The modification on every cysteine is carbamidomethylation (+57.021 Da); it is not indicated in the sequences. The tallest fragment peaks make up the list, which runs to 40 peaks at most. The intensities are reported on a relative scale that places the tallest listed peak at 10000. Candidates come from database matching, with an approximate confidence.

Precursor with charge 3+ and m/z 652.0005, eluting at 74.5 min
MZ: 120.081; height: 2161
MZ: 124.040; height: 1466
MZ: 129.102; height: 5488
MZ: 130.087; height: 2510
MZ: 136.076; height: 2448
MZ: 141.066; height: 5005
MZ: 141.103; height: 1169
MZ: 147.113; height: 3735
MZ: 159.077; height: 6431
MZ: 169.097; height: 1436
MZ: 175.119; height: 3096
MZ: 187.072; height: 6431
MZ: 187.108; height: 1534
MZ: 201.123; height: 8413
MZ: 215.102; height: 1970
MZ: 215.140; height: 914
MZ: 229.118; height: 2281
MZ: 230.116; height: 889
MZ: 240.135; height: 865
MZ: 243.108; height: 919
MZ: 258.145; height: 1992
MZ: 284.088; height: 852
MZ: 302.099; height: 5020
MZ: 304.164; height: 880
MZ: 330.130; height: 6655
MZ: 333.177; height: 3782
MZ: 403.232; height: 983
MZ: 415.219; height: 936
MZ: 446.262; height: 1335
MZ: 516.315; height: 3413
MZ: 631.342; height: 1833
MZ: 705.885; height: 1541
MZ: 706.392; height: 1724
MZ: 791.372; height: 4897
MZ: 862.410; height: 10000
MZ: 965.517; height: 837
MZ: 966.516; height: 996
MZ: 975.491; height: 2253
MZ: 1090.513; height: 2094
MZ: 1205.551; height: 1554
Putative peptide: GEDIEPLRQEVNQLGEK
Est. probability: 90%
Chemical formula: C82H136N24O31; Mass error: -0.3 ppm; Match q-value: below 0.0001; Protein match: Serine--tRNA ligase (serS, B4EV93); Location: 65-81; Protein's organism: Proteus mirabilis; Precursor neutral mass: 1952.980 Da
What each peak is: 159.077 a_2, 187.072 b_2, 129.102 y_1-H2O, 302.099 b_3, 333.177 y_3, 147.113 y_1, 130.087 y_1-NH3, 258.145 y_2-H2O, 706.392 y_12^2+ isotope, 705.885 y_12^2+, 446.262 y_4, 284.088 b_3-H2O

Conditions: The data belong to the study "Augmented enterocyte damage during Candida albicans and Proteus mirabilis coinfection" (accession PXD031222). Organisms in this study: Candida albicans and Proteus mirabilis HI4320. Recorded for this sample: strain: HI4320; medium: KBM cell culture medium; treatment: none (unconditioned medium); time: 5 h. Enzyme: trypsin. Instrument of acquisition: Q Exactive HF.